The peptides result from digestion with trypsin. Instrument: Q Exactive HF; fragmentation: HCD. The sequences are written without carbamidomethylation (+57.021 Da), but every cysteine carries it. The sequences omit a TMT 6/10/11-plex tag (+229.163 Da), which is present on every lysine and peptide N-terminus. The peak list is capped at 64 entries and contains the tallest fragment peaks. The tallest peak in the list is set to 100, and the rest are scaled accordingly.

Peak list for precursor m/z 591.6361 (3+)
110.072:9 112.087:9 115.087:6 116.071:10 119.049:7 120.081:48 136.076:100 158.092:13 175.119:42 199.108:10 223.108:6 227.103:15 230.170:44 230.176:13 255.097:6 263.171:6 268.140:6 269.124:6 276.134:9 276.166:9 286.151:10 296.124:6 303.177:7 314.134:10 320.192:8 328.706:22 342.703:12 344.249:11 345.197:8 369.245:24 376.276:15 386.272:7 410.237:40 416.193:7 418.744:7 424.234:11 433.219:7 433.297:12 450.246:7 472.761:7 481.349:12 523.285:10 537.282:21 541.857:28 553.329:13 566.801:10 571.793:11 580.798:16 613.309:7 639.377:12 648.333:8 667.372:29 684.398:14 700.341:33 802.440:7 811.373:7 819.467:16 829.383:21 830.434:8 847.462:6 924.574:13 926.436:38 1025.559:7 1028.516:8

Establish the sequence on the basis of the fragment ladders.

A neutral mass of 1771.886 Da follows from the precursor at m/z 591.6361 with charge 3+.

y-ion series, C-terminus onward, starting at 19.018 (water plus a proton):
y1 175.119: +156.101 = R
y2 303.177: +128.058 = Q
y3 450.246: +147.069 = F
y4 613.309: +163.063 = Y
y5 700.341: +87.032 = S
y6 829.383: +129.042 = E
y7 926.436: +97.053 = P
The whole peptide (MH+) lies 846.46 above the last y ion, matching an unassigned stretch

With a proton (1.007) as the starting point, the b ladder from the N-terminus reads:
b1 386.272: +385.265 = R with the terminal +229.16
b? 684.398: +298.126 = an unassigned stretch
b? 847.462: +163.064 = Y

What the steps support is R{298.126}YPESYFQR; they leave the rest open.

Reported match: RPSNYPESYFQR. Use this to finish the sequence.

- PSN: calculated 298.128, observed 298.126
Total: 1771.884 Da calculated, 1771.886 Da from the precursor.

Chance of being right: 0.99
Interpreted peaks:
| m/z | ion |
|---|---|
| 175.12 | y1 |
| 303.18 | y2 |
| 450.25 | y3 |
| 613.31 | y4 |
| 700.34 | y5 |
| 829.38 | y6 |
| 926.44 | y7 |
| 386.27 | b1 |
| 684.40 | b4 |
| 342.70 | b4 2+ |
| 847.46 | b5 |
| 424.23 | b5 2+ |
| 472.76 | b6 2+ |
| 537.28 | b7 2+ |
| 580.80 | b8 2+ |
| 158.09 | y1-NH3 |
| 286.15 | y2-NH3 |
| 433.22 | y3-NH3 |
| 811.37 | y6-H2O |
| 553.33 | b3-NH3 |
| 667.37 | b4-NH3 |
| 830.43 | b5-NH3 |
| 571.79 | b8-H2O 2+ |
| 819.47 | a5 |
| 199.11 | int(PE-CO) |
| 227.10 | int(PE) |
| 276.13 | int(FQ) |
| 296.12 | int(PES-H2O) |
| 314.13 | int(PES) |
| 112.09 | R-NH3 immonium |
| 120.08 | F immonium |
| 136.08 | Y immonium |
| 230.17 | intact tag |